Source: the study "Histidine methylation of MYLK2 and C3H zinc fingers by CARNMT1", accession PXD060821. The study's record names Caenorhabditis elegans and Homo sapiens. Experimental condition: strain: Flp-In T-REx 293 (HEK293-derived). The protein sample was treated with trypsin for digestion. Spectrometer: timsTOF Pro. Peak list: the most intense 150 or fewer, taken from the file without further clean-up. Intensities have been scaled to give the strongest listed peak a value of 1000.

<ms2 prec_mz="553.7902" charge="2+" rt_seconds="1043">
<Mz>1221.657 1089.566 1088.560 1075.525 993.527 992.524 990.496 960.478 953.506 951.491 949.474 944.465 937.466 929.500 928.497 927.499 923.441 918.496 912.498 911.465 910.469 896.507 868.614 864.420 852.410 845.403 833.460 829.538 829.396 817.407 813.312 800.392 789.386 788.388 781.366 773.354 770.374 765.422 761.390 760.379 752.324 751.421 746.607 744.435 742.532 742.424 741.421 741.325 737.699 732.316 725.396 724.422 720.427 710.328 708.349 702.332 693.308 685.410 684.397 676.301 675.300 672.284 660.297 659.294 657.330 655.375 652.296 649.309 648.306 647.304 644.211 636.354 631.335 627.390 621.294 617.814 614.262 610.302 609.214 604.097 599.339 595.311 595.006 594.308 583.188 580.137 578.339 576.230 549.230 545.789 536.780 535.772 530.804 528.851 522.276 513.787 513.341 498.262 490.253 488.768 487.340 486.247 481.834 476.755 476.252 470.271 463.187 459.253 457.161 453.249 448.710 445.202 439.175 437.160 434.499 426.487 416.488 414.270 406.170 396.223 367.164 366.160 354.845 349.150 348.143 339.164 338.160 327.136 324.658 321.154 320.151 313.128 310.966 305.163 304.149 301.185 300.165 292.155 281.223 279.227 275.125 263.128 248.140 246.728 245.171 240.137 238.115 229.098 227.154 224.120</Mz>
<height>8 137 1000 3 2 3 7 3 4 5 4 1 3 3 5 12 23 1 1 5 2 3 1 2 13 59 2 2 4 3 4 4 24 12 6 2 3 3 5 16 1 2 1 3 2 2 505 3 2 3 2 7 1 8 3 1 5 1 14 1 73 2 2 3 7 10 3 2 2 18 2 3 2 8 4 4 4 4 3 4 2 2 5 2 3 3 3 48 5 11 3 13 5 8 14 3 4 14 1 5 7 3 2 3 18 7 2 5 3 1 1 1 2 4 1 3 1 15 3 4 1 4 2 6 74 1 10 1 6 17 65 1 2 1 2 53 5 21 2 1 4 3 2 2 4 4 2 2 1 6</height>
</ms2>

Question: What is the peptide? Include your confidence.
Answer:
1) (ac)-HWGGNVLGPK [90%]

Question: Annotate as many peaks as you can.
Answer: 301.185 -> y3, 338.160 -> a2, 339.164 -> a2 M+1, 348.143 -> b2-H2O, 349.150 -> b2-H2O M+1, 414.270 -> y4, 513.341 -> y5, 576.230 -> b5-H2O, 675.300 -> b6-H2O, 676.301 -> b6-H2O M+1, 684.397 -> y7, 693.308 -> b6, 741.421 -> y8, 742.424 -> y8 M+1, 845.403 -> b8-H2O, 910.469 -> y9-NH3, 927.499 -> y9, 928.497 -> y9 M+1, 929.500 -> y9 M+2

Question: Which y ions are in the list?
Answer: y3, y4, y5, y7, y8 and y9.

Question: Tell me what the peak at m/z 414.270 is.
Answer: m/z 414.270 corresponds to y4, i.e. the last 4 residues (LGPK), charge 1+.